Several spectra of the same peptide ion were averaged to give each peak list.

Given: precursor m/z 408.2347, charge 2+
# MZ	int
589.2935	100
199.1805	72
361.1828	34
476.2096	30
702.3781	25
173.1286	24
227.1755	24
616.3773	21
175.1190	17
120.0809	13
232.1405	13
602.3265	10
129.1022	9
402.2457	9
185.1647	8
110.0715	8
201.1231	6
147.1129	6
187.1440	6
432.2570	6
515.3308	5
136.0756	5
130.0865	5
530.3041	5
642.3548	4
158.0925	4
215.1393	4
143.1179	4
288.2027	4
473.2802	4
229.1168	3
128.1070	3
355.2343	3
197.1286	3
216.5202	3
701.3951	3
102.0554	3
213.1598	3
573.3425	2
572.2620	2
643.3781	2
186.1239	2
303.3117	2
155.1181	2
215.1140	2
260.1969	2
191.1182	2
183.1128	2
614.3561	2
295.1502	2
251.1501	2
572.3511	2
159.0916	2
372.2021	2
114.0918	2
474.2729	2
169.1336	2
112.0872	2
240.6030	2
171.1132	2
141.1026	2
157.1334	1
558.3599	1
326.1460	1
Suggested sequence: LLLDEGR (confidence 0.50) or LIIDEGR (confidence 0.50)
Peak assignments under the best match: y1 = 175.1190 | y2 = 232.1405 | y3 = 361.1828 | y4 = 476.2096 | y5 = 589.2935 | y5++ = 295.1502 | y6 = 702.3781 | b2 = 227.1755 | y1-NH3 = 158.0925 | y2-NH3 = 215.1140 | y5-NH3 = 572.2620 | a2 = 199.1805 | internal LD-CO = 201.1231 | internal LD = 229.1168 | imm(E) = 102.0554 | imm(R-NH3) = 112.0872

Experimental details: Sampled organism(s): Escherichia coli. Peptide fragmentation: HCD.